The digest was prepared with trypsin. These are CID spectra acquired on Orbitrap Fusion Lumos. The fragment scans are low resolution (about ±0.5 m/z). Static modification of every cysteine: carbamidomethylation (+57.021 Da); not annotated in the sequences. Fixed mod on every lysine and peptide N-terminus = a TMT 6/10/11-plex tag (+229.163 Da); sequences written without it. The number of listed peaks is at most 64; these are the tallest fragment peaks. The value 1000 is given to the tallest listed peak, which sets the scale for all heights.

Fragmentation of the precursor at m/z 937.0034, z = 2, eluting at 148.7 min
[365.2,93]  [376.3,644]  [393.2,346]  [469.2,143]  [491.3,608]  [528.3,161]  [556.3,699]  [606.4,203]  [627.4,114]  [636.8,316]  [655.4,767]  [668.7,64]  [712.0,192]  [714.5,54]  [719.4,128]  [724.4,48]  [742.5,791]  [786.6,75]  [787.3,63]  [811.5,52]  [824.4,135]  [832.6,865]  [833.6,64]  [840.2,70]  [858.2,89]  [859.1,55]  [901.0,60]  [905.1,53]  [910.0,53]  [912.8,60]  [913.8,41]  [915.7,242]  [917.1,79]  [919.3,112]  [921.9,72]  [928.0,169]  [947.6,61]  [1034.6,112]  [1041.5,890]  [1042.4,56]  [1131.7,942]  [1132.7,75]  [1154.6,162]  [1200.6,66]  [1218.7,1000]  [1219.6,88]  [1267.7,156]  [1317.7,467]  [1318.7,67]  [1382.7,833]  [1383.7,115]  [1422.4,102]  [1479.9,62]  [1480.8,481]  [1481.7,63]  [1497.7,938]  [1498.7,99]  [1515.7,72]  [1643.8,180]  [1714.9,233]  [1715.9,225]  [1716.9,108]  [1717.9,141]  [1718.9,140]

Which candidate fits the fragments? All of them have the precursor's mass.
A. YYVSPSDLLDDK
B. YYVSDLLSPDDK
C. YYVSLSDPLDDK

A. Count of matched b and y ions: 20 for A, 14 for B and 16 for C.

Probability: 99%
Annotation:
y(9) 1218.7
y(8) 1131.7
b(11) 1497.7
b(7) 1041.5
y(5) 832.6
b(10) 1382.7
b(4) 742.5
b(3) 655.4
b(2) 556.3
y(1) 376.3
y(2) 491.3
y(11) 1480.8
y(10) 1317.7
b(1) 393.2
y(3) 606.4
precursor-H2O++ 928.0
b(8) 1154.6
a(2) 528.3
b(9) 1267.7
y(4) 719.4
b(10) M+1 1383.7
a(3) 627.4
y(7) 1034.6
b(11) M+1 1498.7
a(1) 365.2
y(9) M+1 1219.6
y(8) M+1 1132.7
y(10) M+1 1318.7
y(9)-H2O 1200.6
y(5) M+1 833.6
y(11) M+1 1481.7
y(6) 947.6
b(7) M+1 1042.4
a(4) 714.5
a(5) 811.5
b(4)-H2O 724.4